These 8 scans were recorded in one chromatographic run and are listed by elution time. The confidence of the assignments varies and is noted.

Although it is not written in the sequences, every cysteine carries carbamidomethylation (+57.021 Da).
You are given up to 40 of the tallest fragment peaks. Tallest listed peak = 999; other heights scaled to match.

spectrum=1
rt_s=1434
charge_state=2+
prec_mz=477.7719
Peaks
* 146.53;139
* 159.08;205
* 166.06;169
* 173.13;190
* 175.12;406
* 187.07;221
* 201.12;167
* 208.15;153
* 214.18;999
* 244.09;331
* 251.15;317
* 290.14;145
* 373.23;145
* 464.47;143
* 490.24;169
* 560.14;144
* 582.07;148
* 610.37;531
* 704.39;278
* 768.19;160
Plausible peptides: {"LHTSLLDR": 0.90}
Formula: C41H71N13O13 | Mass error: -0.2 ppm | Bonds covered: 3 of 7
Peaks accounted for: y1 175.12, y2 290.14, y6 704.39, b2 251.15

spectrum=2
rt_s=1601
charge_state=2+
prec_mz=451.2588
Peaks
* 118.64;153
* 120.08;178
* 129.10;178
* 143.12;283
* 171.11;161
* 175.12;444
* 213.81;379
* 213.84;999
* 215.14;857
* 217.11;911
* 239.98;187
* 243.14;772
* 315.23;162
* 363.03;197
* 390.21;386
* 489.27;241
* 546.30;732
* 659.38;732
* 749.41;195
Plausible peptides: {"LEIGVGTGR": 0.99}
Formula: C38H68N12O13 | Mass error: +0.2 ppm | Bonds covered: 5 of 8
Peaks accounted for: y1 175.12, y4 390.21, y5 489.27, y6 546.30, y7 659.38, b2 243.14, a2 215.14, internal IG-CO 143.12, internal IG 171.11

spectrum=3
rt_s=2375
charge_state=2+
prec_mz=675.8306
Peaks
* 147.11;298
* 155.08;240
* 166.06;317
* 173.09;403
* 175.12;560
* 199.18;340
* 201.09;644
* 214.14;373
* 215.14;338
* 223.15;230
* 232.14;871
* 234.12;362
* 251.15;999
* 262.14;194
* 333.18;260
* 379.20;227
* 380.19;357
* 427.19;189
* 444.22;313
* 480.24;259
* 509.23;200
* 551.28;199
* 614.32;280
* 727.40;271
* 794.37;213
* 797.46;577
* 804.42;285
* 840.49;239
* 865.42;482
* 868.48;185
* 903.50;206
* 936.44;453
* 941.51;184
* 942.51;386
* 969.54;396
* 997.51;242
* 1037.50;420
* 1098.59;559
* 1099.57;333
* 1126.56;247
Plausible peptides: {"EALTAAQDAFGEK": 0.99}
Formula: C58H91N15O22 | Mass error: +0.2 ppm | Bonds covered: 9 of 12
Peaks accounted for: y1 147.11, y3 333.18, y4 480.24, y5 551.28, y7 794.37, y8 865.42, y9 936.44, y10 1037.50, b2 201.09, a2 173.09
Looks chimeric with: LHEELLAVPDGR/2 at m/z 674.86, with y1 175.12, y2 232.14, b2 251.15, b3 380.19, y4 444.22, b4 509.23, y8 840.49, y9 969.54

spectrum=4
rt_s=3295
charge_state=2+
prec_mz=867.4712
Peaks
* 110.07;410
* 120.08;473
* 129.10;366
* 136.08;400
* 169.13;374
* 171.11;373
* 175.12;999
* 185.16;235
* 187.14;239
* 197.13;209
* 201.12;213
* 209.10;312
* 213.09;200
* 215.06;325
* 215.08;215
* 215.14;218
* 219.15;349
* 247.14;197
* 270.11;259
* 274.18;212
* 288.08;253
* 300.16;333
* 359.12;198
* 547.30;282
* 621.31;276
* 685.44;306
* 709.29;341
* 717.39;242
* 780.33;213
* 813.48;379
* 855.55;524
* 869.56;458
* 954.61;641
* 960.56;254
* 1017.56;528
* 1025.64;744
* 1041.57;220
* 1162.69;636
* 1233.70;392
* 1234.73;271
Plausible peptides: {"GDDAAAAHAVALQIAALR": 0.90}
Formula: C74H124N24O24 | Mass error: +3.4 ppm | Bonds covered: 7 of 17
Peaks accounted for: y1 175.12, y8 855.55, y9 954.61, y10 1025.64, y11 1162.69, b3 288.08, b4 359.12, b8 709.29, b9 780.33, imm(H) 110.07

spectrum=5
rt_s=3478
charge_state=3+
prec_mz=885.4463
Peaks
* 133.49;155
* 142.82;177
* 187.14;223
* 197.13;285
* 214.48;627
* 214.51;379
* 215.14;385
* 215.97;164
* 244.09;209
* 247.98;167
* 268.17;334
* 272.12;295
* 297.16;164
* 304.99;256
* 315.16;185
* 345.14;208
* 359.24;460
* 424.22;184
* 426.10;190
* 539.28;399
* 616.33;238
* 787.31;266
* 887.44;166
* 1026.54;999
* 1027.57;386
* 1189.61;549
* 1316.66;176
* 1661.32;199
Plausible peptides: {"LTADGVLTAPQCTHYPLAEAADAIR": 0.60}
Peaks accounted for: y3 359.24, y6 616.33, y10 1026.54, y11 1189.61, b2 215.14, b2-H2O 197.13, b3-H2O 268.17, b6-H2O 539.28, a2 187.14, internal APQ 297.16, internal PQCTHY 787.31

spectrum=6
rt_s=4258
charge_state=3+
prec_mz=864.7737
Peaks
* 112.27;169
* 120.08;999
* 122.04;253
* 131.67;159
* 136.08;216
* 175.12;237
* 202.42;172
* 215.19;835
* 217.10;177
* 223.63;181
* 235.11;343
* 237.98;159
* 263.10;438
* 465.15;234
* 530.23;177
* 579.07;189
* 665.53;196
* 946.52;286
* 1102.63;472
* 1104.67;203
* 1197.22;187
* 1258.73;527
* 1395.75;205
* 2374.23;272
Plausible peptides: {"FDSDAYAISGGLHGVGVSVVNALSTR": 0.90}
Formula: C113H178N32O38 | Mass error: +0.5 ppm | Bonds covered: 7 of 25
Peaks accounted for: y1 175.12, y9 946.52, y11 1102.63, y13 1258.73, y14 1395.75, b2 263.10, b4 465.15, a2 235.11, imm(F) 120.08, imm(Y) 136.08

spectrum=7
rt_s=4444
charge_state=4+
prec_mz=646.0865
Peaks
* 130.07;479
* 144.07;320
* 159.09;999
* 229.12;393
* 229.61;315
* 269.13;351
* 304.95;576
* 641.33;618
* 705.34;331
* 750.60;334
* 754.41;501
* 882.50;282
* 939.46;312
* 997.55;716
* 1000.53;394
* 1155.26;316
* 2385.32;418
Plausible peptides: {"VGGTALWLDVTADDAVDKISEHLR": 0.60}
Peaks accounted for: y5 641.33, y6 754.41, y8 997.55, imm(W) 159.09

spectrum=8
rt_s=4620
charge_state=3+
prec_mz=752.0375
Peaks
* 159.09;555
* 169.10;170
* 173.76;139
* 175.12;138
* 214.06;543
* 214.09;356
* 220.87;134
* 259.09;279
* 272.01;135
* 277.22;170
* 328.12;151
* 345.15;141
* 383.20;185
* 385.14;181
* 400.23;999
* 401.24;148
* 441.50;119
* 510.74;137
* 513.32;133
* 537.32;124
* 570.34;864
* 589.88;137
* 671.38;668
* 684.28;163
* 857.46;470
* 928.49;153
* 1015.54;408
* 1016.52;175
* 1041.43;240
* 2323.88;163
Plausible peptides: {"EEVGPDDIADVVSAWTGIPAGR": 0.90}
Formula: C98H152N26O35 | Mass error: -0.3 ppm | Bonds covered: 10 of 21
Peaks accounted for: y1 175.12, y4 400.23, y5 513.32, y6 570.34, y7 671.38, y8 857.46, y9 928.49, y10 1015.54, b2 259.09, b10 1041.43, y4-NH3 383.20, internal PA 169.10, internal PDD 328.12, internal GPDD 385.14, imm(W) 159.09

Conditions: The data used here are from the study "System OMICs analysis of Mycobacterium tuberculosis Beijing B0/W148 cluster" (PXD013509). This sample is of Mycobacterium tuberculosis origin. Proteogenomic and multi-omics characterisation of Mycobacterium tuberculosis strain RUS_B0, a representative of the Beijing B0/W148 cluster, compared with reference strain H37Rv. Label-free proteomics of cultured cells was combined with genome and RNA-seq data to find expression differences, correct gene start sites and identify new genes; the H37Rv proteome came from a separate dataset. Experimental condition: material: cells; medium: Middlebrook 7H9 with OADC; extract: whole-cell lysate, in-gel trypsin digest. The enzyme used for digestion was trypsin. Instrument | Q Exactive.